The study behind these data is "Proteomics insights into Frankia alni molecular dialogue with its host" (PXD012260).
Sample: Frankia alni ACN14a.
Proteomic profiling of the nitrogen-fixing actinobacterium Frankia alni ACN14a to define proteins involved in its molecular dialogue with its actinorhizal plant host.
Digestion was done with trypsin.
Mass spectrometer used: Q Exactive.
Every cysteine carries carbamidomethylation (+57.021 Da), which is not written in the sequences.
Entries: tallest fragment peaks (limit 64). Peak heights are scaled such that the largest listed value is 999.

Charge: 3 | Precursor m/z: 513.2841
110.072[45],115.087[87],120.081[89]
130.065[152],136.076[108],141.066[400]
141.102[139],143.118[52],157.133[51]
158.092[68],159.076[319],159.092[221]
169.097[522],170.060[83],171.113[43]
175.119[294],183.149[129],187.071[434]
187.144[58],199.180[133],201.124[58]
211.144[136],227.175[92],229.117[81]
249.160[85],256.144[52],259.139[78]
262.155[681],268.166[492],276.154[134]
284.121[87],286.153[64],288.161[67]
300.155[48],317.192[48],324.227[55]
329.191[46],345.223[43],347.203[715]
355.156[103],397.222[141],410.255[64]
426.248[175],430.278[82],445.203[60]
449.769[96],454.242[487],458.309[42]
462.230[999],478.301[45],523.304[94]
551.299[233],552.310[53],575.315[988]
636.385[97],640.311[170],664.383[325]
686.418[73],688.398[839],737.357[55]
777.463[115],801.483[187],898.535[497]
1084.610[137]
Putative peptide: ADPAVWPLLLDATR [99%]
Modifications: none
Monoisotopic mass: 1536.8300 Da
Explained intensity: 76%
Organism: Frankia alni
Precursor neutral mass: 1536.830 Da
Order not shown by the fragments: A1-D2, A4-V5, A12-T13
Marked peaks:
141.102 internal PA-CO
143.118 internal AV-CO
158.092 y1-NH3
159.076 a2
159.092 imm W
169.097 internal PA
171.113 internal AV
175.119 y1
183.149 internal PL-CO
187.071 b2
199.180 internal LL-CO
201.124 internal LD-CO
211.144 internal PL
227.175 internal LL
229.117 internal LD
259.139 y2-NH3
268.166 internal PAV
284.121 b3
286.153 internal VW
288.161 y5^2
300.155 internal LDA
324.227 internal PLL
329.191 y3-H2O
347.203 y3
397.222 internal WPL
445.203 y4-NH3
449.769 y8^2
454.242 internal PAVW
462.230 y4
551.299 internal PAVWP
575.315 y5
640.311 b6
664.383 internal PAVWPL
688.398 y6
737.357 b7
801.483 y7
898.535 y8
1084.610 y9